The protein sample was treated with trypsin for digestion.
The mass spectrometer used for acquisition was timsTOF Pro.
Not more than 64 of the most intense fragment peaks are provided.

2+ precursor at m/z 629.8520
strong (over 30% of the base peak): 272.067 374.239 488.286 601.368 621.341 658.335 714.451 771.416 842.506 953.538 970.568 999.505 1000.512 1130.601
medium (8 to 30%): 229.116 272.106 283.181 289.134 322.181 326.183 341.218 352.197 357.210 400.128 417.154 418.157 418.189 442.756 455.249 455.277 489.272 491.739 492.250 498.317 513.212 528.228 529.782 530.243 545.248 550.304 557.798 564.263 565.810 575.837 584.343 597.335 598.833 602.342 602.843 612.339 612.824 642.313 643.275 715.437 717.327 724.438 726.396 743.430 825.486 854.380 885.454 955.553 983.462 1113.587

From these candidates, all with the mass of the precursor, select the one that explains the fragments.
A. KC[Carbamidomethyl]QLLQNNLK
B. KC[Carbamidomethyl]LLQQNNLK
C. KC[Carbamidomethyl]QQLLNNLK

Option C, KC[Carbamidomethyl]QQLLNNLK. How many b and y ions match? 11 for A, 10 for B and 14 for C.

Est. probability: 99%
Peaks accounted for: 272.106 = b2-NH3 | 289.134 = b2 | 341.218 = internal LLN | 357.210 = y3-NH3 | 374.239 = y3 | 417.154 = internal C[Carbamidomethyl]QQ | 488.286 = y4 | 491.739 = b8-NH3++ | 528.228 = b4-NH3 | 530.243 = internal C[Carbamidomethyl]QQL | 545.248 = b4 | 565.810 = y9++ | 584.343 = y5-NH3 | 601.368 = y5 | 621.341 = parent-NH3++ | 658.335 = b5 | 714.451 = y6 | 771.416 = b6 | 825.486 = y7-NH3 | 842.506 = y7 | 885.454 = b7 | 953.538 = y8-NH3 | 970.568 = y8 | 999.505 = b8 | 1000.512 = b8 isotope | 1113.587 = y9-NH3 | 1130.601 = y9